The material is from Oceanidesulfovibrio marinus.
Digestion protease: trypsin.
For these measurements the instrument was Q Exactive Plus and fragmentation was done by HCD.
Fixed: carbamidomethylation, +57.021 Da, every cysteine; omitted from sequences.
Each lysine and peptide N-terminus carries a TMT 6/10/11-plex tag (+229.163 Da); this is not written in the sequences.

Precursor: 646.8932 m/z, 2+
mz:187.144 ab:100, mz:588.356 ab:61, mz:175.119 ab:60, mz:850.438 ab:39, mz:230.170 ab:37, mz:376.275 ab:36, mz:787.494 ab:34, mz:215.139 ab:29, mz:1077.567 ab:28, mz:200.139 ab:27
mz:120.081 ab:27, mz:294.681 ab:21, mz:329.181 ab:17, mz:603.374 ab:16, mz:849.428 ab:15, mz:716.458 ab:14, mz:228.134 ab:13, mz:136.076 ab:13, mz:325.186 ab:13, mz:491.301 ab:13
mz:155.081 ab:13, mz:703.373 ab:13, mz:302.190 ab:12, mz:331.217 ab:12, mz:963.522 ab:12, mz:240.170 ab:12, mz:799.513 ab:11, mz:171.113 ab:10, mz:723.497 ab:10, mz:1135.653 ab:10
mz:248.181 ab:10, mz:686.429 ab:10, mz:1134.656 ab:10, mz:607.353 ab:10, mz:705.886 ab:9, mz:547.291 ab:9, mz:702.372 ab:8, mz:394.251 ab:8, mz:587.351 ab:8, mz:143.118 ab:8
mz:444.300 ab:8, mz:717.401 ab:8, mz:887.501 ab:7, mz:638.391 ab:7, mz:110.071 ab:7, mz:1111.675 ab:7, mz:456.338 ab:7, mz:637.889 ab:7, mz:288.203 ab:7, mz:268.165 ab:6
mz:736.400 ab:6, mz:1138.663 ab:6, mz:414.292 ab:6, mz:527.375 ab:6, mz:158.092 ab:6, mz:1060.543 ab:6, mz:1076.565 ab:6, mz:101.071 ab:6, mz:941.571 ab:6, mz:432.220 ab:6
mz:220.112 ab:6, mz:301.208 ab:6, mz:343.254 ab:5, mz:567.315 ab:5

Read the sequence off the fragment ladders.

With m/z 646.8932 and charge 2+, the precursor has a neutral mass of 1291.772 Da.

From a start of water plus a proton (19.018), the y ions read from the C-terminal end:
y1 175.119: +156.101 = R
y 607.353: +432.234 = an unassigned stretch
y 736.400: +129.047 = E
Last y ion to MH+: 556.38 = an unassigned stretch

Start at 1.007 (a proton) and follow the b series from the N-terminus:
b1 331.217: +330.210 = T with the terminal +229.16
b2 444.300: +113.083 = L/I
b4 686.429: +242.129 = perhaps E + L/I (order unknown)
b5 799.513: +113.084 = L/I

The complement of y 736.400 lies 113.09 from b 444.300: L/I
The complement of y 175.119 lies 319.15 from b 799.513: perhaps R + Y (order unknown)

The steps fix TLLEL[gap 319.15]R, where a mass stands for residues that they leave open. Any L could be I.

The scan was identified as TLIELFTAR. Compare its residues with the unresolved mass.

FTA weighs 319.153, for the gap of 319.15.
The whole peptide comes to 1291.770 Da, against 1291.772 measured.

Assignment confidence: 99%
Ion assignments: 175.119 = y1, 607.353 = y5, 736.400 = y6, 331.217 = b1, 444.300 = b2, 686.429 = b4, 799.513 = b5, 158.092 = y1-NH3, 637.889 = precursor-H2O²⁺, 120.081 = F immonium, 230.170 = tag ion, 638.391 = precursor-H2O²⁺ iso1